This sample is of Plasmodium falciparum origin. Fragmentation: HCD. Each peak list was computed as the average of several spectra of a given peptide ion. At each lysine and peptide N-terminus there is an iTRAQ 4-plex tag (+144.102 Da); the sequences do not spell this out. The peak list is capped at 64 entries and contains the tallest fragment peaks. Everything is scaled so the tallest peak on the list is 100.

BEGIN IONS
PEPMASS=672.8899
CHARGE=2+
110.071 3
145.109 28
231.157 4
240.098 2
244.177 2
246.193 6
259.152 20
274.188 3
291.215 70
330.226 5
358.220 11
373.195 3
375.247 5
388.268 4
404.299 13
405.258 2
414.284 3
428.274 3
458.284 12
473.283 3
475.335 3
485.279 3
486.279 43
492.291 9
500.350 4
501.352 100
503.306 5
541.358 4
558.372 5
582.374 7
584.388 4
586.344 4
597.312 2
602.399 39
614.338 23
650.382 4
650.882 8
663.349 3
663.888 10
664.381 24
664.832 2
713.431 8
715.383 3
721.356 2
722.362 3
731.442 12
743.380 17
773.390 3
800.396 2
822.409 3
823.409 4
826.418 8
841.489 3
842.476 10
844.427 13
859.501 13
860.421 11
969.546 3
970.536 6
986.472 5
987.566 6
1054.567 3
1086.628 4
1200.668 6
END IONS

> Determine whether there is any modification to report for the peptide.
Nope.

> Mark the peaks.
y1+ 291.215
y2+ 404.299
y3+ 501.352
y4+ 602.399
y5+ 731.442
y6+ 859.501
y7+ 987.566
y8+ 1086.628
b1+ 259.152
b2+ 358.220
b3+ 486.279
b4+ 614.338
b5+ 743.380
b6+ 844.427
b8+ 1054.567
y1-NH3+ 274.188
y4-H2O+ 584.388
y5-H2O+ 713.431
y6-H2O+ 841.489
y6-NH3+ 842.476
y7-H2O+ 969.546
y7-NH3+ 970.536
y7-H2O++ 485.279
b4-NH3+ 597.312
b6-H2O+ 826.418
a1+ 231.157
a2+ 330.226
a3+ 458.284
a4+ 586.344
a5+ 715.383
prec-H2O++ 663.888
prec-NH3++ 664.381
tag ion 145.109

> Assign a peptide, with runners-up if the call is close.
  NVQQETPIK: very strong, 99%

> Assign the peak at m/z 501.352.
What appears at m/z 501.352 is y3+, namely the last 3 residues (PIK), charge 1+.

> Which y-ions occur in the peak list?
y1, y2, y3, y4, y5, y6, y7 and y8.